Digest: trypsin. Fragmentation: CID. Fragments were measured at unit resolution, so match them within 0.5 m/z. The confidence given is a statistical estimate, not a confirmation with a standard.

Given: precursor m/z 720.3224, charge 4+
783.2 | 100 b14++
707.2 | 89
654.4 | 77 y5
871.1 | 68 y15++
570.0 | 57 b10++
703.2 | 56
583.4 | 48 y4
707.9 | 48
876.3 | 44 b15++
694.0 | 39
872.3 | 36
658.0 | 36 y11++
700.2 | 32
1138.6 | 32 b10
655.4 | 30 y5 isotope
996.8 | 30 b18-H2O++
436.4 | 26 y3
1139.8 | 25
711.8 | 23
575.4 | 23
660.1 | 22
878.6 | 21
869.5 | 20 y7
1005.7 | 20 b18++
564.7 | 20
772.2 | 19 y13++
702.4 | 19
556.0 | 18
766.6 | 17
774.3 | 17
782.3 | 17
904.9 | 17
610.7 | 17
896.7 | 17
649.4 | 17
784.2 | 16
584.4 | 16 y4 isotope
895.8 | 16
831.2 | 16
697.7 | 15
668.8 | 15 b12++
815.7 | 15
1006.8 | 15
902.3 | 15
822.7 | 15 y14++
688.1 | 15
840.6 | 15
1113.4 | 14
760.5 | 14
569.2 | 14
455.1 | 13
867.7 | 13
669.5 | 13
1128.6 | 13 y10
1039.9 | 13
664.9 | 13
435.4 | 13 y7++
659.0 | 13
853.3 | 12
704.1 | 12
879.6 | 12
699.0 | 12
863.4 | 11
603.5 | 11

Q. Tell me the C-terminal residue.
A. R (arginine).

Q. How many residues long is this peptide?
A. A total of 25 residues.

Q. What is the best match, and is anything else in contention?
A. {"VFLHPNAEDDPTLDWGSDSQAM[+15.9949]NFR": "almost certain, 99%"}

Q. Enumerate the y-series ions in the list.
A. y3, y4, y5, y7, y10, y11, y13, y14 and y15.

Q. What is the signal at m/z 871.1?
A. m/z 871.1: y15++, the last 15 residues (PTLDWGSDSQAMNFR), charge 2+.

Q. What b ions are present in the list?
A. b10, b12, b14, b15 and b18.